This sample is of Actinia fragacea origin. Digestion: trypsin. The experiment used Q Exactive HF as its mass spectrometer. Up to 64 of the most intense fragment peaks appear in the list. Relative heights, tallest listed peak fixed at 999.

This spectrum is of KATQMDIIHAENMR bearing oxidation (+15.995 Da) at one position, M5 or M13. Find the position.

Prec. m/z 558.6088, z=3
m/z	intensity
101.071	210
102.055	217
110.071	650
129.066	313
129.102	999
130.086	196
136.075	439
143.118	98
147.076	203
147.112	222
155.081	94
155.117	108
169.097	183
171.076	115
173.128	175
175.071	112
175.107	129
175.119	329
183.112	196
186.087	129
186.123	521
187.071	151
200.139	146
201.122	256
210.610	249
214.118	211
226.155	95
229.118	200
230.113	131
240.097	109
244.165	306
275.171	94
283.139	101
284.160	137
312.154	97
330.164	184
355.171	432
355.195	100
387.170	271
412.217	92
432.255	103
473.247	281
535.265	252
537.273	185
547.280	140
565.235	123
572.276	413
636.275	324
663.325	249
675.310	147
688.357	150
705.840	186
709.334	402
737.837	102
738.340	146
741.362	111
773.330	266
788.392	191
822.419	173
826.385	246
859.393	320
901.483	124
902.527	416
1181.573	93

The ions y6^2 at 387.170, y5 at 636.275 and y6 at 773.330 fit M13 and not M5. M13 bears the modification, and the peptide is KATQMDIIHAENM(+15.99)R.

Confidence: 99%
Peak assignments: 101.071 (immonium Q) | 102.055 (immonium E) | 110.071 (immonium H) | 175.119 (y1) | 183.112 (b2-NH3) | 200.139 (b2) | 284.160 (b3-NH3) | 355.171 (y6-CH4SO^2) | 387.170 (y6^2) | 412.217 (b4-NH3) | 537.273 (parent-CH4SO^3) | 565.235 (y4) | 572.276 (y5-CH4SO) | 636.275 (y5) | 675.310 (b6) | 705.840 (y12-CH4SO^2) | 709.334 (y6-CH4SO) | 737.837 (y12^2) | 738.340 (y12^2 M+1) | 773.330 (y6) | 788.392 (b7) | 822.419 (y7-CH4SO) | 901.483 (b8) | 1181.573 (y10-CH4SO)